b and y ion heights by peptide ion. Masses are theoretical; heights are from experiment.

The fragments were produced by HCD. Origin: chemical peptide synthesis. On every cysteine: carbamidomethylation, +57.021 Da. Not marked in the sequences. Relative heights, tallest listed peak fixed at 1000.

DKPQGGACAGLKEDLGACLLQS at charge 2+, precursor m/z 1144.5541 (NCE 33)
234.108 : 804 <y2+>
244.129 : 555 <b2+>
347.193 : 298 <y3+>
469.241 : 271 <b4+>
526.262 : 197 <b5+>
620.307 : 215 <y5+>
654.321 : 558 <b7+>
656.819 : 166 <b13++>
714.333 : 295 <b14++>
748.366 : 327 <y7+>
770.875 : 204 <b15++>
814.351 : 418 <b8+>
834.904 : 297 <b17++>
861.450 : 302 <y8+>
885.388 : 682 <b9+>
914.919 : 824 <b18++>
971.461 : 815 <b19++>
1022.993 : 396 <y20++>
1028.004 : 675 <b20++>
1055.494 : 1000 <b11+>
1092.033 : 504 <b21++>
1183.589 : 481 <b12+>
1427.658 : 290 <b14+>

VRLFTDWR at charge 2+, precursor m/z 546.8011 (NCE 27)
175.119 : 23 <y1+>
256.177 : 13 <b2+>
361.198 : 1000 <y2+>
369.261 : 4 <b3+>
476.225 : 2 <y3+>
497.267 : 2 <y7++>
516.329 : 4 <b4+>
577.273 : 5 <y4+>
617.377 : 5 <b5+>
724.341 : 8 <y5+>
732.404 : 867 <b6+>
837.425 : 32 <y6+>
918.483 : 16 <b7+>

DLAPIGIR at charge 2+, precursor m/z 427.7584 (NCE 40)
175.119 : 296 <y1+>
229.118 : 631 <b2+>
278.184 : 241 <y5++>
288.203 : 14 <y2+>
300.155 : 9 <b3+>
345.224 : 497 <y3+>
458.309 : 433 <y4+>
555.361 : 1000 <y5+>
626.398 : 442 <y6+>